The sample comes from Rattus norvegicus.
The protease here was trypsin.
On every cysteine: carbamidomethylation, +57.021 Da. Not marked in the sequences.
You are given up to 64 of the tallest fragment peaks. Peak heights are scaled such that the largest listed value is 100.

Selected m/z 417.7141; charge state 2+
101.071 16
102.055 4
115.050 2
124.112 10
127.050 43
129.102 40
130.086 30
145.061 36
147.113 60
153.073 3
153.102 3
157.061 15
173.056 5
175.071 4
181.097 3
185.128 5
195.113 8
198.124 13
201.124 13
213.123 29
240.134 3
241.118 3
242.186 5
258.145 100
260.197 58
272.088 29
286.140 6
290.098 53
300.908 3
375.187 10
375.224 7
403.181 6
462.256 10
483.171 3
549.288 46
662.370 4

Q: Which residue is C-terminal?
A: Lysine, i.e. K.

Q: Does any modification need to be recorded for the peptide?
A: No.

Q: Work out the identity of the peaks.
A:
y1 +K: 147.113
y2 +L: 260.197
y3 +D: 375.224
y4 +S: 462.256
y6 +VT: 662.370
b2 +DG: 173.056
y1-H2O: 129.102
y1-NH3: 130.086
y2-H2O: 242.186
a2: 145.061
GVT-H2O internal: 240.134
GVT internal: 258.145
VTSD internal: 403.181

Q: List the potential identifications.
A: {"DGVTSDLK": "very strong"}

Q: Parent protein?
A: Complement C4 (C4, P08649), residues 1682 to 1689 (not unique: other genes encoding it, 3).

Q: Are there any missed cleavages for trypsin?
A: No site was missed.

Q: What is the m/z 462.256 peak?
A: The signal at m/z 462.256 corresponds to y4, namely the last 4 residues (SDLK), charge 1+.

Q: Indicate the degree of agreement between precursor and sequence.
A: The calculated m/z is 417.7138, so the error is +0.7 ppm.